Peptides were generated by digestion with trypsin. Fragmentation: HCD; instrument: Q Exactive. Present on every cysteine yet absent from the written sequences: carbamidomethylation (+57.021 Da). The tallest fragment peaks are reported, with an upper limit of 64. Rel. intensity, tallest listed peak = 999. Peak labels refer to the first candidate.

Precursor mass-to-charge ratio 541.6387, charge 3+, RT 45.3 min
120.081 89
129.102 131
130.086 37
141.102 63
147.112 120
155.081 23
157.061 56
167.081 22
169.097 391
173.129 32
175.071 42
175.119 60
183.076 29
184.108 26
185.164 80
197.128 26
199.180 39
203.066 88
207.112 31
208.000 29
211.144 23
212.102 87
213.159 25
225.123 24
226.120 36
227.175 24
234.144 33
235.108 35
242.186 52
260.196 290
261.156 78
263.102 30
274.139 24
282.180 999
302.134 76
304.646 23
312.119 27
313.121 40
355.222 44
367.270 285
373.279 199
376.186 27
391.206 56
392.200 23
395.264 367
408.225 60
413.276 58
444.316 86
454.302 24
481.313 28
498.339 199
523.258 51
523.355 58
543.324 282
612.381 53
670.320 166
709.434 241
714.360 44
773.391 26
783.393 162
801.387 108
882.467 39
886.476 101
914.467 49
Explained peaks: 175.12 y1, 498.34 y4, 612.38 y5, 709.43 y6, 355.22 y6^2+, 235.11 b2, 391.21 b3, 714.36 b6, 801.39 b7, 914.47 b8, 481.31 y4-NH3, 207.11 a2, 773.39 a7, 886.48 a8, 120.08 imm. F
Best match: SFRPPESLPNPLLR, probability 99%
PTMs: none | Theoretical neutral mass: 1621.8940 Da | Mass error: +0.2 ppm | Bond coverage: 8 of 13 | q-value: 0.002